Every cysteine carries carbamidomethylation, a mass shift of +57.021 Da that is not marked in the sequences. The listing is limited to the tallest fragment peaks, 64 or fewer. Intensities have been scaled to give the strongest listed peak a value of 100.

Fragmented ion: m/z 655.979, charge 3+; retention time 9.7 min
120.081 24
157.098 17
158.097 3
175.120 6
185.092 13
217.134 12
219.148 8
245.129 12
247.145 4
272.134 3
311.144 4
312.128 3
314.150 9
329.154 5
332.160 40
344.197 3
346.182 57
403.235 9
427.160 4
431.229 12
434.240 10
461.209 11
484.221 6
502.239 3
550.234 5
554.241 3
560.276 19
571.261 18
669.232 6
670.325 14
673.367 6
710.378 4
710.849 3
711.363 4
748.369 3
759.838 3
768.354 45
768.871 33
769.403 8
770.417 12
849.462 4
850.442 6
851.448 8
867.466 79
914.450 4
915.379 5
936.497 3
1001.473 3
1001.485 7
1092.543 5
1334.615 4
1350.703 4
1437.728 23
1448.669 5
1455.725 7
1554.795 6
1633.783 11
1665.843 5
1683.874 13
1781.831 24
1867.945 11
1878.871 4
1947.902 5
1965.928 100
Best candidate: SPFVSNGSRS(+79.97)PPLVDGNR, 70%; else SPFVSNGS(+79.97)RSPPLVDGNR, 25%
Annotation (best match):
mz,ion
120.081,F immonium
157.098,a2
175.120,y1
185.092,b2
217.134,internal PF-CO
219.148,internal FV-CO
245.129,internal PF
247.145,internal FV
272.134,y2-NH3
314.150,b3-H2O
329.154,y3-NH3
332.160,b3
344.197,internal PFV
346.182,y3
403.235,a4
431.229,b4
434.240,y8^2
461.209,y4
550.234,b10^2
560.276,y5
673.367,y6
759.838,y14-NH3^2
768.354,y14^2
770.417,y7
849.462,y8-H2O
850.442,y8-NH3
867.466,y8
914.450,b9-H2O
936.497,y9-H3PO4
1001.485,b10-H3PO4
1334.615,y12
1350.703,y13-H3PO4
1437.728,y14-H3PO4
1448.669,y13
1683.874,y16-H3PO4
1781.831,y16
1878.871,y17
1965.928,p

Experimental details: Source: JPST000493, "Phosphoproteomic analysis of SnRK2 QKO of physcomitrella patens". The sample: organism: Physcomitrella patens. Digestion: trypsin. Instrument of acquisition: TripleTOF 5600.